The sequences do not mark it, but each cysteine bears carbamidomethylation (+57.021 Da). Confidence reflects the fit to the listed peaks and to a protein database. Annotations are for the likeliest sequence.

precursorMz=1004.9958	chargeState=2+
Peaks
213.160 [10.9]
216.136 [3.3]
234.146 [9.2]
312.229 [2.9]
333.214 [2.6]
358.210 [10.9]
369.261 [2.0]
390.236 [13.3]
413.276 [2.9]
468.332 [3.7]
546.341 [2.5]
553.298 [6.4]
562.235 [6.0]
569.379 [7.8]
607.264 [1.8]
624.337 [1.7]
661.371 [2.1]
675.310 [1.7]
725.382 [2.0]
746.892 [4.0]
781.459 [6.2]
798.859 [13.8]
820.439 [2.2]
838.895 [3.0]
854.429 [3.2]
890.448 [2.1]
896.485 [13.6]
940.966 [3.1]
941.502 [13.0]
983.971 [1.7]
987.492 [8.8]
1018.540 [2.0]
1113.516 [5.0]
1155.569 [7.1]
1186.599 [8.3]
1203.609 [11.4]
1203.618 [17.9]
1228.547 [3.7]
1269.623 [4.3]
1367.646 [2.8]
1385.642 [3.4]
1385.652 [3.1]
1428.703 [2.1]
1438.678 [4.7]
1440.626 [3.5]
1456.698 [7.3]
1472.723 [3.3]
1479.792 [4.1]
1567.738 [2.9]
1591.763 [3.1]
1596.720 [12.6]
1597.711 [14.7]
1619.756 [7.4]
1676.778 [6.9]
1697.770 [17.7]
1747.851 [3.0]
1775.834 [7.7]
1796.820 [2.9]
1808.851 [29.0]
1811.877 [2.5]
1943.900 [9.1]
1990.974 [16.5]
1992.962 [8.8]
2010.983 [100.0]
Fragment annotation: y5 at 546.34, y12 at 1269.62, y15 +PDD at 1596.72, y15²⁺ at 798.86, y16 +T at 1697.77, y17 +V at 1796.82, b2 +VI at 213.16, b3 +V at 312.23, b4 +T at 413.28, b16 at 1619.76, a16 at 1591.76, y15+i at 1597.71
Best hit: VIVTPDDGSDETAYGVSKR (0.90)
Modifications: none; Formula: C85H137N23O33; Calculated monoisotopic mass: 2007.9749 Da; Precursor error: +1.1 ppm; Explained intensity: 19%; Backbone bonds with an ion: 6 of 18; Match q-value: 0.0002; Source protein: DNA-directed RNA polymerase subunit beta' (rpoC, A0ABY3Z3N9); Residues: 1059-1077; Precursor neutral mass: 2007.977 Da; Stretches of unproven order: V1-I2, P5-D7, G8-Y14, G15-V16, S17-R19

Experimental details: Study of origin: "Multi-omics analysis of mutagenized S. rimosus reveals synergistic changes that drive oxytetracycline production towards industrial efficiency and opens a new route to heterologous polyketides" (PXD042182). Sample origin: Streptomyces rimosus subsp. rimosus. Conditions of this sample: material: cells. The peptides come from proteins digested with trypsin. The mass spectrometer was Q Exactive HF. Peaks come from MaxQuant's processed lists, in which most multiply charged fragments are given as 1+.